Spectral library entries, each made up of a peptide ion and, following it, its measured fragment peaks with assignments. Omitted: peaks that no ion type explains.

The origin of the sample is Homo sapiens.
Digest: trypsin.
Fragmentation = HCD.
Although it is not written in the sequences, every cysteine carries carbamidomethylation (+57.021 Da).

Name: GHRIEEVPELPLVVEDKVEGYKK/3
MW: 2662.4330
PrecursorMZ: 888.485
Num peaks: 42
129.1020 25 y1-H2O
130.0862 6 y1-NH3
147.1125 9 y1
183.1489 25 internal LP-CO
199.1075 5 internal PE-CO
211.1437 41 internal LP
227.1023 34 internal PE
275.2069 9 y2
310.2120 21 internal PLV
340.1857 23 internal PEL
351.1893 5 b3
361.6826 8 b6^2
409.2812 6 internal PLVV
411.2158 21 b7^2
459.7419 22 b8^2
472.2413 5 internal VEDK
495.2906 15 y4
524.2629 43 b9^2
580.8054 33 b10^2
593.3168 7 b5
624.3347 11 y5
629.3319 27 b11^2
647.3546 14 y11^2
685.8748 8 b12^2
722.3573 30 b6
723.4089 10 y6
752.4222 17 y13^2
752.9221 25 y13^2 isotope
793.4286 12 a7
821.4246 82 b7
851.4963 16 y7
966.5209 15 y8
1019.5243 18 a9
1047.5194 100 b9
1095.5651 26 y9
1132.6079 21 a10
1160.6038 69 b10
1194.6326 41 y10
1293.7003 28 y11
1370.7323 8 b12
1406.7808 13 y12
1503.8413 41 y13
Estimated confidence: 99%